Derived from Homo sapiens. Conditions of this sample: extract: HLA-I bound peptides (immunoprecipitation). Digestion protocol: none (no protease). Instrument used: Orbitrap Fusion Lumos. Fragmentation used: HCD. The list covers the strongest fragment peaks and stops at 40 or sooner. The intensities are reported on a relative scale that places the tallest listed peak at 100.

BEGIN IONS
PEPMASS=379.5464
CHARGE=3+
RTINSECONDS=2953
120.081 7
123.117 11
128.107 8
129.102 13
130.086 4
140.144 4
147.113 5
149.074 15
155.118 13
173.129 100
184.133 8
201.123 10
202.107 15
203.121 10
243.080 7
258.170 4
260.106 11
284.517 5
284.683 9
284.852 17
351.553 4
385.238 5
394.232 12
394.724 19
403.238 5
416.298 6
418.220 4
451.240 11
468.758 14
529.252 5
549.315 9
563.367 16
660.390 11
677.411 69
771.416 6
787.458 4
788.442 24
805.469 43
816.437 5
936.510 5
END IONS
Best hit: TVMQNFRLK
Confidence: high
Modified residues: none
Formula: C50H85N15O13S
Backbone bonds with an ion: 6 of 8
Neutral mass: 1135.617 Da
Order not fixed by the main ion series: T1-V2, R7-L8
Interpreted peaks:
imm. F	120.081
y1-H2O	129.102
y1-NH3	130.086
y1	147.113
a2	173.129
b2	201.123
int. MQ	260.106
y6-NH3^2	394.724
y6^2	403.238
y3	416.298
int. NFR	418.220
y7^2	468.758
y4	563.367
y5-NH3	660.390
y5	677.411
y6-NH3	788.442
y6	805.469
y7	936.510